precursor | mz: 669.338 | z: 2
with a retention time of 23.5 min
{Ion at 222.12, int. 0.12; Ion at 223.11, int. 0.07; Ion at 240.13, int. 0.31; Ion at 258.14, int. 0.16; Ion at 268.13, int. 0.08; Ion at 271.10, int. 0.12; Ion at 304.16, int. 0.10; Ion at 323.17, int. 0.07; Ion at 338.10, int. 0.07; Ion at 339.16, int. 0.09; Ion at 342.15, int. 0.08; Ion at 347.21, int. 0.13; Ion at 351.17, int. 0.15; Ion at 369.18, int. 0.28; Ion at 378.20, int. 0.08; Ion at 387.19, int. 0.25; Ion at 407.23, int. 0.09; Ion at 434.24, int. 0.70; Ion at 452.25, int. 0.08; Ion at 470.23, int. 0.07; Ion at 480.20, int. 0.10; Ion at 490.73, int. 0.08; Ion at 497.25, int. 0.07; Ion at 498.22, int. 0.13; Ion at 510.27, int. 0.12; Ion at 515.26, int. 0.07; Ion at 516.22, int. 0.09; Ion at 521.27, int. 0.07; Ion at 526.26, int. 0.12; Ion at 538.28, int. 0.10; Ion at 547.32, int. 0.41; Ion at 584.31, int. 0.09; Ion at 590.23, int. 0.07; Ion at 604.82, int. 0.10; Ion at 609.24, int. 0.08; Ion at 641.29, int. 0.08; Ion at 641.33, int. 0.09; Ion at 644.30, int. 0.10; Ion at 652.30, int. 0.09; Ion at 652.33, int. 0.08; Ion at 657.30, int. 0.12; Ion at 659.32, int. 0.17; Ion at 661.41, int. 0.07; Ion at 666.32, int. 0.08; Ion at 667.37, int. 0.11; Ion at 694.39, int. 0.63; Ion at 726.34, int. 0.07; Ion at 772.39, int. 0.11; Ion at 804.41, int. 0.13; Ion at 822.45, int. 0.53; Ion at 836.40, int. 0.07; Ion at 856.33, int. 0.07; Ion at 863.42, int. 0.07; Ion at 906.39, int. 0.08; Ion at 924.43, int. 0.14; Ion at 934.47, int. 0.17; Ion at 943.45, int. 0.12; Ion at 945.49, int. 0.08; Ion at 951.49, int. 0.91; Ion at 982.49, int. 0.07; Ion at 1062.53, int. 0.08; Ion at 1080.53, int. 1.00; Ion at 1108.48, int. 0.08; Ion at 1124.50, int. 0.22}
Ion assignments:
  347.21 y3
  434.24 y4
  547.32 y5
  694.39 y6
  822.45 y7
  951.49 y8
  1080.53 y9
  604.82 y10^2
  258.14 b2
  387.19 b3
  516.22 b4
  644.30 b5
  1062.53 b9
  934.47 y8-17
  240.13 b2-18
  369.18 b3-18
  498.22 b4-18
Suggested sequence: EKEEQFISATR
Conf.: confident, 99%
Modified residues: none | Chemical formula: C57H92N16O21 | Calculated mass: 1336.6623 Da | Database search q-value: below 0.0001 | Measured neutral mass: 1336.661 Da | Stretches of unproven order: T10-R11

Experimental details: The biological source of the sample is Arabidopsis thaliana. Digestion: trypsin. Mass spectrometer: maXis.